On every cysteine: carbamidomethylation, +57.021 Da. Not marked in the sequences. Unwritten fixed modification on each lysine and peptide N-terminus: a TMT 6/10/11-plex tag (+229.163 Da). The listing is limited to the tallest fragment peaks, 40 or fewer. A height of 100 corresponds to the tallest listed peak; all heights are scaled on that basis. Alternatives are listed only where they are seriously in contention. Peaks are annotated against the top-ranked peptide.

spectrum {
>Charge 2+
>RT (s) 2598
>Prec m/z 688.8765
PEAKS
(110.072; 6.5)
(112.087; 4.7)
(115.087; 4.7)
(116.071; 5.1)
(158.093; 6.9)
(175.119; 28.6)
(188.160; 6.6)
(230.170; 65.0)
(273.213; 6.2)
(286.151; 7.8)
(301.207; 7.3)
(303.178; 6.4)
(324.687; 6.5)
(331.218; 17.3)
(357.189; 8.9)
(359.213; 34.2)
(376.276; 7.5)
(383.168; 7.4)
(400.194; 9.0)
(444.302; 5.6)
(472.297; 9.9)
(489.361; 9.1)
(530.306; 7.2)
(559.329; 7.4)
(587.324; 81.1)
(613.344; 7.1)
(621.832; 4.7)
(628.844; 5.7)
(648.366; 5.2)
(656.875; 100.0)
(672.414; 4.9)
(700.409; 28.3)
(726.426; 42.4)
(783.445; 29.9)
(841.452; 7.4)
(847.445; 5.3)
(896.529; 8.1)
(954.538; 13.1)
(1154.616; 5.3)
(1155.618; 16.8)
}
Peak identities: Imm-R-NH3 at 112.087 | y1-NH3 at 158.093 | y1 at 175.119 | whole tag at 230.170 | y2-NH3 at 286.151 | y2 at 303.178 | a1 at 331.218 | b1 at 359.213 | y3-NH3 at 400.194 | a2 at 444.302 | b2 at 472.297 | y4 at 530.306 | a3 at 559.329 | b3 at 587.324 | y5-CH4SO at 613.344 | precursor-CH4SO^2 at 656.875 | a4 at 672.414 | b4 at 700.409 | y6-CH4SO at 726.426 | b5-CH4SO at 783.445 | y7-CH4SO at 841.452 | b5 at 847.445 | b6-CH4SO at 896.529 | y8-CH4SO at 954.538
Peptide call: ELDLM[+15.9949]INQR
How sure: secure
Molecular formula: C55[13C]4H102N15[15N]O19S
Backbone bonds with an ion: 7 of 8
Species: Mus musculus
Measured neutral mass: 1375.738 Da
Order taken from the database: I6-N7

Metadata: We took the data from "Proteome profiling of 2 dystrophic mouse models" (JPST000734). Species of origin: Mus musculus. Conditions of this sample: strain: C57BL/6 background; material: tibialis anterior muscle; health: mixed: healthy and Duchenne muscular dystrophy models; time: 16 weeks of age; multiplexed genotypes: wild type, mdx, mdx52 (3 mice each); fraction: IEF fraction 34. Digest: trypsin. Which instrument and fragmentation? Q Exactive and HCD.